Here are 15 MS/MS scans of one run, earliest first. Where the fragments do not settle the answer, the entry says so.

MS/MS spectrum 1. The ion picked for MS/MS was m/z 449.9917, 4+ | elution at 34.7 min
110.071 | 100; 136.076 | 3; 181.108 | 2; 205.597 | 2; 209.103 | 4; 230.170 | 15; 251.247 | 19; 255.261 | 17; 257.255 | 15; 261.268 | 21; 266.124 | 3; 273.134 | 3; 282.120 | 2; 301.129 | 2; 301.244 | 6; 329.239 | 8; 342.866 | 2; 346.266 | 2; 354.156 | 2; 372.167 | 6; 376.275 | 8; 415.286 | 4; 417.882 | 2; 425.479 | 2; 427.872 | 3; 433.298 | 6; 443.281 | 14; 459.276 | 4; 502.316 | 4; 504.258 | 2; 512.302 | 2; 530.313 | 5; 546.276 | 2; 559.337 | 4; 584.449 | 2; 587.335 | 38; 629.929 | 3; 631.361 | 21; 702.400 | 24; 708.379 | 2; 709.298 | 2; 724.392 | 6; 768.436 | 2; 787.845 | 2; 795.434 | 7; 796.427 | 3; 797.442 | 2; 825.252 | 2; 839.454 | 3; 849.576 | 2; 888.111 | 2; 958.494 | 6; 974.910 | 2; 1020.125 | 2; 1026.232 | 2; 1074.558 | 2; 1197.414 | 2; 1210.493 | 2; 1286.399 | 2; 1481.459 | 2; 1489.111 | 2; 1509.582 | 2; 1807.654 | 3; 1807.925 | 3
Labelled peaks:
mz,ion
110.071,imm. H
136.076,imm. Y
181.108,internal HA-CO
209.103,internal HA
230.170,intact tag
266.124,internal GHA
273.134,internal YH-CO
282.120,internal SGH
301.129,internal YH
301.244,a1
329.239,b1
372.167,internal HAY
376.275,y1
415.286,a2
427.872,b10+++
433.298,y2
443.281,b2
502.316,a3
512.302,b3-H2O
530.313,b3
559.337,a4
587.335,b4
631.361,y4
702.400,y5
724.392,b5
795.434,b6
839.454,y6
958.494,b7
Best candidate: (+229.16)-VNSGHAYHADT(-18.01)GK(+229.16) - 60%; (+229.16)-VNSGHAYHAD(-18.01)TGK(+229.16) - 30%

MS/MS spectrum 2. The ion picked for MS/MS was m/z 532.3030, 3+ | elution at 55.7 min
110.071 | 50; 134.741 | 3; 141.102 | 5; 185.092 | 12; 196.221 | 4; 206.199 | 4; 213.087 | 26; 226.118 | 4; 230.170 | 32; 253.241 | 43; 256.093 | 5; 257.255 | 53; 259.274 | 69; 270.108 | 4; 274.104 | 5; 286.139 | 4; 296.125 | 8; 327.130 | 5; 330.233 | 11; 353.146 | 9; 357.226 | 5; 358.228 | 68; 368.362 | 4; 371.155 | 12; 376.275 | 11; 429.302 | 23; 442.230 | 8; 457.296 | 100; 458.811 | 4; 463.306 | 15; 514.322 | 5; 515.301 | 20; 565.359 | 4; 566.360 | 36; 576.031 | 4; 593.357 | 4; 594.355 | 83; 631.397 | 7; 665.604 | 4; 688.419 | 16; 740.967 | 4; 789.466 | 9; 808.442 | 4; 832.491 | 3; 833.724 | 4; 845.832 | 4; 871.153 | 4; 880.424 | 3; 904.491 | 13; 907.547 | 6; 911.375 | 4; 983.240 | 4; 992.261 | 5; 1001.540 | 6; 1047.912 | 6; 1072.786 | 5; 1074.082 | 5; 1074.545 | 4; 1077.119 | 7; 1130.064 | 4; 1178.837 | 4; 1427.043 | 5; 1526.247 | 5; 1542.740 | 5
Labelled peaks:
mz,ion
110.071,imm. H
185.092,internal PD-CO
213.087,internal PD
226.118,internal GVS(-18.01)
230.170,intact tag
256.093,internal DTG-H2O
274.104,internal DTG
330.233,a1
358.228,b1
371.155,internal PDTG
376.275,y1
429.302,a2
457.296,b2
463.306,y2
514.322,y3-H2O
515.301,y3-NH3
566.360,a3
594.355,b3
631.397,y4
688.419,y5
789.466,y6
904.491,y7
1001.540,y8
Best candidate: (+229.16)-QVHPDTGVS(-18.01)SK(+229.16) - 90%

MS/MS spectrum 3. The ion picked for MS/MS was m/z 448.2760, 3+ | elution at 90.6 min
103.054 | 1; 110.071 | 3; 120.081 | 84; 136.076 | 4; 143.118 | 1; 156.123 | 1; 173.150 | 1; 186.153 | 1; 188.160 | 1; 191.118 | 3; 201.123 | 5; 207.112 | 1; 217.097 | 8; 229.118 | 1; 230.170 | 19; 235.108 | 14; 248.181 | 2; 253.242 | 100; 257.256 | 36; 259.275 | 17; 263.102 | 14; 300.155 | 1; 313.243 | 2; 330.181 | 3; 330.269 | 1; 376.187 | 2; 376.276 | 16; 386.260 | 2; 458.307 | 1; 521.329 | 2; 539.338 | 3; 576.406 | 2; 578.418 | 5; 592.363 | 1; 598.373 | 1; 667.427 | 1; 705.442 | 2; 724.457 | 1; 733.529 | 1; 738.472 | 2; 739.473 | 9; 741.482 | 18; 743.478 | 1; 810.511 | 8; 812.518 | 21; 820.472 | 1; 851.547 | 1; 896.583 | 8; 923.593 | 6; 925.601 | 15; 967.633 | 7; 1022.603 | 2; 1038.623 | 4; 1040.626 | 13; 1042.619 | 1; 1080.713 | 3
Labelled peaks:
mz,ion
120.081,imm. F
136.076,imm. Y
230.170,intact tag
235.108,a2
263.102,b2
300.155,internal DLA
376.187,b3
376.276,y1
592.363,internal AYK(+229.16)
598.373,y6++
705.442,internal LAYK(+229.16)
733.529,y2
896.583,y3
967.633,y4
1080.713,y5
Best candidate: FDLAYK(+229.16)K(+229.16) - 90%

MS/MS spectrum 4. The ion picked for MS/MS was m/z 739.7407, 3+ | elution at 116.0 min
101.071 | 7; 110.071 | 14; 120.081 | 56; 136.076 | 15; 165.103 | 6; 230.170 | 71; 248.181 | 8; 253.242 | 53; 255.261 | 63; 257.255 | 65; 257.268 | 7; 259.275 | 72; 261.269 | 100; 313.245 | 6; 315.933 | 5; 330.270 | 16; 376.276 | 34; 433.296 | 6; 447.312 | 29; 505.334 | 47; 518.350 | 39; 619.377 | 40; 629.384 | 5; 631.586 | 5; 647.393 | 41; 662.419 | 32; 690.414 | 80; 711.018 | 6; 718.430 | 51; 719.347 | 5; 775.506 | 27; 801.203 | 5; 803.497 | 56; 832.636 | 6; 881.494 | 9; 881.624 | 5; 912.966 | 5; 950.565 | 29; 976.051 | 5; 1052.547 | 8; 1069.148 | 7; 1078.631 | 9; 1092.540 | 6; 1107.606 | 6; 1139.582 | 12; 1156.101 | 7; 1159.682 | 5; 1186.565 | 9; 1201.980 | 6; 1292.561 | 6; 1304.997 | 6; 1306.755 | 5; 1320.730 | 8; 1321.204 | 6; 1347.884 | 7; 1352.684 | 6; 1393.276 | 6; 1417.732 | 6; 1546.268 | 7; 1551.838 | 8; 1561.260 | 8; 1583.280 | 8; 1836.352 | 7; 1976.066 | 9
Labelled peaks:
mz,ion
101.071,imm. Q
120.081,imm. F
136.076,imm. Y
230.170,intact tag
330.270,a1
376.276,y1
447.312,y2
505.334,b2
518.350,y3
619.377,b3
629.384,y4-H2O
647.393,y4
662.419,a4
690.414,b4
718.430,y5
775.506,a5
803.497,b5
881.494,y6
912.966,b15-NH3++
950.565,b6
1078.631,b7
1139.582,y9
Best candidate: K(+229.16)FNALFQSGNYAEAAK(+229.16) - 99%

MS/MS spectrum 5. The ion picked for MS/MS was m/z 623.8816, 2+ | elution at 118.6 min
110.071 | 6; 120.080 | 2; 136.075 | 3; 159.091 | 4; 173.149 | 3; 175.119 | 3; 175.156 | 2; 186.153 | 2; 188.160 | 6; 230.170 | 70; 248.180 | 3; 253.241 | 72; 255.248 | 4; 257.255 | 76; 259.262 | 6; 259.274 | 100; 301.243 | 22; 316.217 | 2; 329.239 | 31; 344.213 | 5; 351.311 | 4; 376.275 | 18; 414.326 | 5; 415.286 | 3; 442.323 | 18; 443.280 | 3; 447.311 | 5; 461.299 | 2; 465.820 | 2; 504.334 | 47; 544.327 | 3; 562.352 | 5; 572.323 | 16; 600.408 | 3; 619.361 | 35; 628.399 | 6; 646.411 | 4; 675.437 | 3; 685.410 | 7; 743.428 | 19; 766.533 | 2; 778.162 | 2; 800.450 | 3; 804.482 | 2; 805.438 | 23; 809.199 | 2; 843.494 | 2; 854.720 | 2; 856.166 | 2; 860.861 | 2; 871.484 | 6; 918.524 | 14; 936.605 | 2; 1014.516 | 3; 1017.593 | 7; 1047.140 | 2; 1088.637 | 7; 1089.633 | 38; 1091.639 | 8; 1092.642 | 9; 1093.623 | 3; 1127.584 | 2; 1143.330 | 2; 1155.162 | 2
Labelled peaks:
mz,ion
159.091,imm. W
230.170,intact tag
301.243,a1
329.239,b1
376.275,y1
414.326,a2
442.323,b2
447.311,y2
504.334,y3
600.408,a3
619.361,y4
628.399,b3
743.428,b4
800.450,b5
805.438,y5
843.494,a6
871.484,b6
918.524,y6
Best candidate: (+229.16)-VIWN(+0.98)GAK(+229.16) - 99%

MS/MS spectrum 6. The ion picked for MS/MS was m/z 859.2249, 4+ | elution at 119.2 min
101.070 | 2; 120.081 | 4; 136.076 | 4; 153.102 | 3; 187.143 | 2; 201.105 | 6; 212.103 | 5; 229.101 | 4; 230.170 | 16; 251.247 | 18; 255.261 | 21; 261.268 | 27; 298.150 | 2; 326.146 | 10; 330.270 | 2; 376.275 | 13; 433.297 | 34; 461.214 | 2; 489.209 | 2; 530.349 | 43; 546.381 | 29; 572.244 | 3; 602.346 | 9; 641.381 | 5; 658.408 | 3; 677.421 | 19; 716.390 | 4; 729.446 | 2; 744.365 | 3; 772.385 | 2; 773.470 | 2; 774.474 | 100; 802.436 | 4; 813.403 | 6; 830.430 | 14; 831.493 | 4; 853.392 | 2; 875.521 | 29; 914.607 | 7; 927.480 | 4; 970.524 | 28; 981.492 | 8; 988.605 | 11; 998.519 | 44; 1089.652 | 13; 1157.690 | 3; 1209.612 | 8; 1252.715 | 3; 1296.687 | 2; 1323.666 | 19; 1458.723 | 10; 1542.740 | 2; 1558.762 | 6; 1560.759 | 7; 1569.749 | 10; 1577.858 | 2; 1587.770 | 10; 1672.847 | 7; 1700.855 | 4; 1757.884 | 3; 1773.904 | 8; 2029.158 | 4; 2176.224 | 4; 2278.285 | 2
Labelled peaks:
mz,ion
101.070,imm. Q
120.081,imm. F
136.076,imm. Y
230.170,intact tag
376.275,y1
433.297,y2
530.349,y3
641.381,y4-NH3
658.408,y4
729.446,y5
914.607,b4
1157.690,b7
2029.158,b12
2176.224,b13
Best candidate: (+229.16)-K(+229.16)VIN(+0.98)GADK(+229.16)YSYTFTAENNAQPGK(+229.16) - 85%; something else - 15%

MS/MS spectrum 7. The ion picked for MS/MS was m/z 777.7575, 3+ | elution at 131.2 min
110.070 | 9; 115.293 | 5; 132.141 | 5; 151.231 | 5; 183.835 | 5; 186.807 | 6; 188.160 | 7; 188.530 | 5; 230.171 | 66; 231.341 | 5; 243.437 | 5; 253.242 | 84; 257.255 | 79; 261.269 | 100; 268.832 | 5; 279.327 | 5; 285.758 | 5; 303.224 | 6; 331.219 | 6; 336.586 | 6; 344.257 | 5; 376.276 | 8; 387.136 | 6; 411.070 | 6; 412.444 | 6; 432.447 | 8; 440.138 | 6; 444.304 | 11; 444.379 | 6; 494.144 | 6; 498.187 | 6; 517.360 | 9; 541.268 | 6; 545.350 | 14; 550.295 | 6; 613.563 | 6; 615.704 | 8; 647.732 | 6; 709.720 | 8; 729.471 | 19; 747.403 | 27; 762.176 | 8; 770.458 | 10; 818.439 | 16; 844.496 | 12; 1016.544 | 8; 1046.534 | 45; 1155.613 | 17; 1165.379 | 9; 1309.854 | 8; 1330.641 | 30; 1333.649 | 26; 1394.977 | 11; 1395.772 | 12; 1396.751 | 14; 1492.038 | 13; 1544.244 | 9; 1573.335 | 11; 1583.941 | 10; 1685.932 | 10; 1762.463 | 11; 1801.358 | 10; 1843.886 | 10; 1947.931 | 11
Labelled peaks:
mz,ion
230.171,intact tag
303.224,a1
331.219,b1
376.276,y1
444.304,b2
517.360,a3
545.350,b3
729.471,b5
747.403,y4
818.439,y5
844.496,b6
1016.544,b8
1046.534,y7
1155.613,b9-NH3
Best candidate: (+229.16)-TLTLAN(+0.98)GDRIPMAPNC(+57.02)K(+229.16) - 90%

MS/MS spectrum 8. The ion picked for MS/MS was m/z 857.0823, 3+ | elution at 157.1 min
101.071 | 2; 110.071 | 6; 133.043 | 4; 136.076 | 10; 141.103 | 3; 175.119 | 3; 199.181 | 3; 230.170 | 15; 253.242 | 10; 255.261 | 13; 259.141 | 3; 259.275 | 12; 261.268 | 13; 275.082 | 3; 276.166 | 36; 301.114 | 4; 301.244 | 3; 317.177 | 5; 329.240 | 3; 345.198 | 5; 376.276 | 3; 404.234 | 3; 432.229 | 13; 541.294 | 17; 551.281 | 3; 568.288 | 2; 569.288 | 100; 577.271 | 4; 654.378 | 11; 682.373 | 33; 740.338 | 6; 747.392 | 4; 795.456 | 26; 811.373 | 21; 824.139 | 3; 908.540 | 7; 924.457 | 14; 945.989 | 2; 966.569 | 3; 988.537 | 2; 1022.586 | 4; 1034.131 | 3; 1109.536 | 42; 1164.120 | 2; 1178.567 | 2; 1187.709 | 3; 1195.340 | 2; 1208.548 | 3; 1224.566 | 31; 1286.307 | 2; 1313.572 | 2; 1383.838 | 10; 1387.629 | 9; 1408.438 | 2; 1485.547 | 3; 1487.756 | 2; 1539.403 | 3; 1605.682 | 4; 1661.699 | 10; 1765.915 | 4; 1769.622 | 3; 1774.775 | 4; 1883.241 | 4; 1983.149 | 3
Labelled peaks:
mz,ion
101.071,imm. Q
110.071,imm. H
133.043,imm. C(cam)
136.076,imm. Y
175.119,y1
230.170,intact tag
259.141,y2-NH3
275.082,internal GGC(+57.02)
276.166,y2
301.114,internal N(+0.98)GQ
345.198,b1
404.234,a2
432.229,b2
541.294,a3
551.281,b3-H2O
569.288,b3
577.271,y4
654.378,a4
682.373,b4
740.338,y5
795.456,b5
811.373,y6
908.540,b6
924.457,y7
1022.586,b8
1109.536,y9
1224.566,y10
1387.629,y11
1661.699,y14
1774.775,y15
Best candidate: (+229.16)-DSHILLGGC(+57.02)YN(+0.98)GQIAYWDTR - 99%

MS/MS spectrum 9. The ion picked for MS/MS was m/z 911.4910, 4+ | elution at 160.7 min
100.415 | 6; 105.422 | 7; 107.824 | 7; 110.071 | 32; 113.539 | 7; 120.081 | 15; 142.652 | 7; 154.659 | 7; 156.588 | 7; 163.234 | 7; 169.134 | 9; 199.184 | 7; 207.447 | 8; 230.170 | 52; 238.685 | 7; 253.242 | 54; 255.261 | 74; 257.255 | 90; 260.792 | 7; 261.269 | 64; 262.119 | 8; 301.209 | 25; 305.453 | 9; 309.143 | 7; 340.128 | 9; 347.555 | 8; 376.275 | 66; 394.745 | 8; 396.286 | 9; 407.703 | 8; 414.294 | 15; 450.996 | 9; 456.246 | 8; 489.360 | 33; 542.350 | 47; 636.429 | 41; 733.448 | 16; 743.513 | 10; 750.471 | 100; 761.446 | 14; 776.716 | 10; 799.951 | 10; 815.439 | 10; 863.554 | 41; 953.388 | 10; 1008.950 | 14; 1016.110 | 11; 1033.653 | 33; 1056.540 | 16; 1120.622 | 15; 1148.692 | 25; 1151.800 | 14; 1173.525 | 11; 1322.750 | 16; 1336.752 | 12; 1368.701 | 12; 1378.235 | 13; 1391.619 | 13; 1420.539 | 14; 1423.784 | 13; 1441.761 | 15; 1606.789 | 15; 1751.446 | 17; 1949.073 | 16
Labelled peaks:
mz,ion
110.071,imm. H
120.081,imm. F
230.170,intact tag
262.119,internal NF
301.209,b1
340.128,internal SHD
376.275,y1
396.286,b2-H2O
414.294,b2
489.360,y2
542.350,b3
636.429,y3
733.448,y4-NH3
750.471,y4
863.554,y5
1033.653,y7
1148.692,y8
1336.752,y10
1423.784,y11
Best candidate: (+229.16)-AIQPELK(+229.16)DEDPVSSHDSSTN(+0.98)GLINFIK(+229.16) - 85%; something else - 15%

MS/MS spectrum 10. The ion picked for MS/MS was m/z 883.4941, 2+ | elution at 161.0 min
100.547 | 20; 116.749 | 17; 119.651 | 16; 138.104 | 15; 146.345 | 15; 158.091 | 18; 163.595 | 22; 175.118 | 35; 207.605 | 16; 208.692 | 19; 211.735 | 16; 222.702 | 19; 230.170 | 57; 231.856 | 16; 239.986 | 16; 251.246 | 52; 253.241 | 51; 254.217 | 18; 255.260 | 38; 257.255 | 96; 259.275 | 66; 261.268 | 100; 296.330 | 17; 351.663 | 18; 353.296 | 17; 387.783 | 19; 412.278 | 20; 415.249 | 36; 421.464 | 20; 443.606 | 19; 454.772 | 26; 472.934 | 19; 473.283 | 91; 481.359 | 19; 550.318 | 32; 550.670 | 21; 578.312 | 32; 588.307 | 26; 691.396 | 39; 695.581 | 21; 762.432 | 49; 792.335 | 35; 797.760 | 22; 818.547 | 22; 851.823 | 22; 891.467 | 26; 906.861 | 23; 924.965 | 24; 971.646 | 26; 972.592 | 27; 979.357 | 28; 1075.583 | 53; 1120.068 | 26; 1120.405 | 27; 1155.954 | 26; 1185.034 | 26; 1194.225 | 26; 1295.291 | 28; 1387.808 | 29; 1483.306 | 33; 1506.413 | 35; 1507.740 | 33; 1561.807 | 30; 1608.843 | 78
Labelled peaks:
mz,ion
158.091,y1-NH3
175.118,y1
230.170,intact tag
415.249,b2
473.283,y4
550.318,a3
578.312,b3
588.307,y5
691.396,b4
762.432,b5
891.467,y8
1075.583,y10
Best candidate: (+229.16)-GQYIAIGFVN(+0.98)GQLR - 99%

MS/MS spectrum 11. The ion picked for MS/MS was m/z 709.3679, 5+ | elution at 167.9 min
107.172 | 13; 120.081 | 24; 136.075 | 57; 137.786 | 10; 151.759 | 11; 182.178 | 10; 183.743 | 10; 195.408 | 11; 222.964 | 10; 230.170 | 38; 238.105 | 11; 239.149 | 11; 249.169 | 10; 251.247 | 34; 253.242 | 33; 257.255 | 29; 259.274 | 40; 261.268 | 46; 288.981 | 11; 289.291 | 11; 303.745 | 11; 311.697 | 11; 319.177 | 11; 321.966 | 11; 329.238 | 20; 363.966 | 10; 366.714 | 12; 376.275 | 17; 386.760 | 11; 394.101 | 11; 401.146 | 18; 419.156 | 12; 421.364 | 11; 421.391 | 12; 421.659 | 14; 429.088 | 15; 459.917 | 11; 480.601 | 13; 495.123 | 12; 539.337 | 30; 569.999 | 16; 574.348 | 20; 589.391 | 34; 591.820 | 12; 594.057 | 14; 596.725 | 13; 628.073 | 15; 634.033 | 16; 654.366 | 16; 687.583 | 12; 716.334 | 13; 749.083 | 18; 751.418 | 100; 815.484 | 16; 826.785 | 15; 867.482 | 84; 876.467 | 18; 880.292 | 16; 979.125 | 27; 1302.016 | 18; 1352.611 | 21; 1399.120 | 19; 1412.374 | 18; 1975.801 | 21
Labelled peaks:
mz,ion
120.081,imm. F
136.075,imm. Y
230.170,intact tag
329.238,b1
376.275,y1
539.337,y2
589.391,b3
654.366,y3
751.418,y4
867.482,b5
Best candidate: (+229.16)-VLFYDPDGNILDQYK(+229.16)NEN(+0.98)GHPDYK(+229.16) - 65%; (+229.16)-VLFYDPDGN(+0.98)ILDQYK(+229.16)NENGHPDYK(+229.16) - 15%; (+229.16)-VLFYDPDGNILDQYK(+229.16)N(+0.98)ENGHPDYK(+229.16) - 5%; something else - 15%

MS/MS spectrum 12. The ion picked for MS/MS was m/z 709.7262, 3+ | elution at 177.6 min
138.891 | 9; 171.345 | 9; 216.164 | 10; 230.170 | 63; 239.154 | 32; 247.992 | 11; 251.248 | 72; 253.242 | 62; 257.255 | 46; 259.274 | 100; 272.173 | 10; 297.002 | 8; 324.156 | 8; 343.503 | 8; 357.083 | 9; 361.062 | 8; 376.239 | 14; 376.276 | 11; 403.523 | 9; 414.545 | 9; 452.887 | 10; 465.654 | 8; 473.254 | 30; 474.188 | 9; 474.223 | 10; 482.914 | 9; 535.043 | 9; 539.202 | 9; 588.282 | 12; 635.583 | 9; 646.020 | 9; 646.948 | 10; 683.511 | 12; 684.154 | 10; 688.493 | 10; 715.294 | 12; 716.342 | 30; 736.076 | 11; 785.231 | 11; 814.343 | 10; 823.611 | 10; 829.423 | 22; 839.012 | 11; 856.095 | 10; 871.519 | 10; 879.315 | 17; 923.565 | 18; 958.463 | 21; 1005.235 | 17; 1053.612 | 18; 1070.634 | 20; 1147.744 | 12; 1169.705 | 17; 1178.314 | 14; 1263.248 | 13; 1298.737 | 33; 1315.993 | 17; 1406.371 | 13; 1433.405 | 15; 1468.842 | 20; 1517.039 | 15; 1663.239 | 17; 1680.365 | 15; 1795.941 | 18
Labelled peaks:
mz,ion
230.170,intact tag
272.173,y2
473.254,b2
588.282,b3
716.342,b5
829.423,b6
923.565,y5
958.463,b7
1053.612,y6-NH3
1070.634,y6
1169.705,y7
1298.737,y8
1468.842,y10
Best candidate: (+229.16)-QN(+0.98)DAGLEVFFFK(+229.16)PR - 95%; (+229.16)-Q(+0.98)NDAGLEVFFFK(+229.16)PR - 5%

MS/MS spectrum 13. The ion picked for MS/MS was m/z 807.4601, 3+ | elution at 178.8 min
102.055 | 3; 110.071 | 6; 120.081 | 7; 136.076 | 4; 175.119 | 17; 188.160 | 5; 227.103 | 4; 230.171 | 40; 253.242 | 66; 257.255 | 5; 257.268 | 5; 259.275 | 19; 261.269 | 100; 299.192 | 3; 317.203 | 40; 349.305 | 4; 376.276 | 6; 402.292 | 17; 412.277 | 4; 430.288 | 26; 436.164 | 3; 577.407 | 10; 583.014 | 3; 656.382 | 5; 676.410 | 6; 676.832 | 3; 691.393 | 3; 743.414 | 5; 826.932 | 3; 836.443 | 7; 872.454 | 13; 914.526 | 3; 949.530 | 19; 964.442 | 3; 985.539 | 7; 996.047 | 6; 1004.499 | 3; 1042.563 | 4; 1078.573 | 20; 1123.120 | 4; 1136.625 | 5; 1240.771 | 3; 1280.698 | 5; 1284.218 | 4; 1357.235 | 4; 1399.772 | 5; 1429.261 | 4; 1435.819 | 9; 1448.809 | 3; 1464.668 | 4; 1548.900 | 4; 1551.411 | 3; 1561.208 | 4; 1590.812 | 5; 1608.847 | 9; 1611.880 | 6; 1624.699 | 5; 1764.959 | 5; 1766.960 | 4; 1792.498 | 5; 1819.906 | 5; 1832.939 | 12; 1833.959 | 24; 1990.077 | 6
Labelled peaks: none
Best candidate: not identified

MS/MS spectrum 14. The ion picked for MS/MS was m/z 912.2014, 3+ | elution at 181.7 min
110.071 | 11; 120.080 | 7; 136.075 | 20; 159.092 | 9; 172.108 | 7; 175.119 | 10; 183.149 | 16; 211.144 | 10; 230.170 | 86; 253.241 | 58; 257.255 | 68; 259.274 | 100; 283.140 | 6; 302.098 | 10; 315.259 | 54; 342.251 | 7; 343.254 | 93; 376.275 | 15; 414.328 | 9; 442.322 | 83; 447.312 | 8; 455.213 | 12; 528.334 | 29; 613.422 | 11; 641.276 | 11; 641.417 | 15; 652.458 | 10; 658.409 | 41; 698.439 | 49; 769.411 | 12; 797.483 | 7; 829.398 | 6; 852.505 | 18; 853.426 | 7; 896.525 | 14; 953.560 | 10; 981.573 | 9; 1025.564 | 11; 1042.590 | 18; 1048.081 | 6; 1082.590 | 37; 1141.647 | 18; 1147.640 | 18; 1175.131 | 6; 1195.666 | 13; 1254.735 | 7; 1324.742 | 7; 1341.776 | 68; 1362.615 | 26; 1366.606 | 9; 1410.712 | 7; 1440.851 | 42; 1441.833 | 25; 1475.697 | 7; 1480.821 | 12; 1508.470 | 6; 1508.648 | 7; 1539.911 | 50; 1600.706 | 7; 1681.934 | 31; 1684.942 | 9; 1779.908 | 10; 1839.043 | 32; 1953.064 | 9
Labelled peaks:
mz,ion
183.149,internal PL-CO
211.144,internal PL
230.170,intact tag
283.140,internal PNA
302.098,internal EN(+0.98)G
315.259,a1
343.254,b1
376.275,y1
414.328,a2
442.322,b2
447.312,y2
455.213,internal PLEN(+0.98)
641.276,internal PLEN(+0.98)GE
652.458,b4
658.409,y4
797.483,y5-NH3
896.525,b6
953.560,b7
1025.564,y7-NH3
1042.590,y7
1082.590,b8
1141.647,y8
1195.666,b9
1254.735,y9
1324.742,y10-NH3
1341.776,y10
1440.851,y11
1539.911,y12
1839.043,y15
Best candidate: (+229.16)-IVPLEN(+0.98)GEIVVSLVNNRPNAK(+229.16) - 98%

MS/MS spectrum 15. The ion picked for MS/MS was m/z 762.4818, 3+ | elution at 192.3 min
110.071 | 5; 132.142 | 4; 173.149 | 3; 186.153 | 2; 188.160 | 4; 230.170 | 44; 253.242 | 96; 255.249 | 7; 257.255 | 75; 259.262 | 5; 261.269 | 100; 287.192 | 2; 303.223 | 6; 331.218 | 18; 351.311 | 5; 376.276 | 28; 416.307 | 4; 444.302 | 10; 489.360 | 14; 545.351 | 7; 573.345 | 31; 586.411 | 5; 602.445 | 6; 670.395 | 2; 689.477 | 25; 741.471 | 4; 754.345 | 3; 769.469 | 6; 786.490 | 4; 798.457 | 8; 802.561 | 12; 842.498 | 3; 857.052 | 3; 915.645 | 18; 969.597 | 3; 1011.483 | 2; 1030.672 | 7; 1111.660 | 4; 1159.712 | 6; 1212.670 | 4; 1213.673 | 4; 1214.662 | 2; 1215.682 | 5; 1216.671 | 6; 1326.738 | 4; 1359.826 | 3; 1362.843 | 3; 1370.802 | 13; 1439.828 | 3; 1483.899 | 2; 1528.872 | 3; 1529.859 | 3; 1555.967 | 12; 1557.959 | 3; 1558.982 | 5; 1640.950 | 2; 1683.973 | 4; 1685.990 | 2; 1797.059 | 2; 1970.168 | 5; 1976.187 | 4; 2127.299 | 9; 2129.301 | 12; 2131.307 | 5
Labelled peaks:
mz,ion
230.170,intact tag
303.223,a1
331.218,b1
376.276,y1
416.307,a2
444.302,b2
489.360,y2
545.351,a3
573.345,b3
602.445,y3
670.395,b4
689.477,y4
741.471,a5
769.469,b5
798.457,internal PVK(+229.16)ED
802.561,y5
842.498,b11++
857.052,y11++
915.645,y6
969.597,y13-NH3++
1030.672,y7
1159.712,y8
1370.802,b8
1797.059,b12
Best candidate: (+229.16)-TIEPVK(+229.16)EDLLSLIK(+229.16) - 75%; something else - 25%

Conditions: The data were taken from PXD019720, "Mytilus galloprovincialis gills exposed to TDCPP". Taxonomy: Mytilus galloprovincialis. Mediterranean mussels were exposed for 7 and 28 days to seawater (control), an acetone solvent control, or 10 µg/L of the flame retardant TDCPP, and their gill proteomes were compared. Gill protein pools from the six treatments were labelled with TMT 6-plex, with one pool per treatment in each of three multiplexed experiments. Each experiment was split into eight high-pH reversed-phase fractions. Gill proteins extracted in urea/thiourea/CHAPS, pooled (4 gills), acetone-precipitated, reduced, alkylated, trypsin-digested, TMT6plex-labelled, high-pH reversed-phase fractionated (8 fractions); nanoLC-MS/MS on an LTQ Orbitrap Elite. The sample: run type: fraction series; material: gills; mixed conditions: control, solvent control (acetone) and TDCPP 10 µg/L at 7 and 28 days; extract: high pH reversed-phase peptide fraction; fraction: fraction 6. Protein cleavage by trypsin. Acquired on LTQ Orbitrap Elite.